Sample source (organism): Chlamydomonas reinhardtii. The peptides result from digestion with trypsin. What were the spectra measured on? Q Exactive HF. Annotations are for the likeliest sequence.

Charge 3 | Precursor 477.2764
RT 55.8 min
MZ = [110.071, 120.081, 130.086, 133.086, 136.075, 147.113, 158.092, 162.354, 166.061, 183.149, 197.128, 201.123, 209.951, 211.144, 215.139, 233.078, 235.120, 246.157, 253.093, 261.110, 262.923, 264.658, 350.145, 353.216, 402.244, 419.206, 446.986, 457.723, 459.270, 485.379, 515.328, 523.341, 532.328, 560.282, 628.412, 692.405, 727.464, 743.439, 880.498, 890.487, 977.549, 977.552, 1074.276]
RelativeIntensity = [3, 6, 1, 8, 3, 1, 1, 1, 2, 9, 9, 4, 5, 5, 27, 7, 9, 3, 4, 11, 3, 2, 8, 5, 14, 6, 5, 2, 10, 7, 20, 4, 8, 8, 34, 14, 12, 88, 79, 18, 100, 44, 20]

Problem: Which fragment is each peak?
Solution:
y3 +LNR 402.24
y4 +L 515.33
y5 +L 628.41
y6 +D 743.44
y7 +H 880.50
y8 +P 977.55
y1-NH3 158.09
a2 215.14
internal IP-CO 183.15
internal IP 211.14
internal PH 235.12
internal HD 253.09
internal PHD 350.15
internal PLPHD 560.28
immonium H 110.07

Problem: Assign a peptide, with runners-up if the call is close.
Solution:
1) EIPLPHDLLLNR, high, 99%

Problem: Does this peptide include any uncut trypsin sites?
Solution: None were missed.

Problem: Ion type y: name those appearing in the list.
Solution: y3, y4, y5, y6, y7 and y8.

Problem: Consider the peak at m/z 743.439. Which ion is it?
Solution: That's y6 at m/z 743.439, in other words the last 6 residues (DLLLNR), charge 1+.

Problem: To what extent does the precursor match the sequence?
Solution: The calculated m/z comes out at 477.2769, for an error of -1.1 ppm.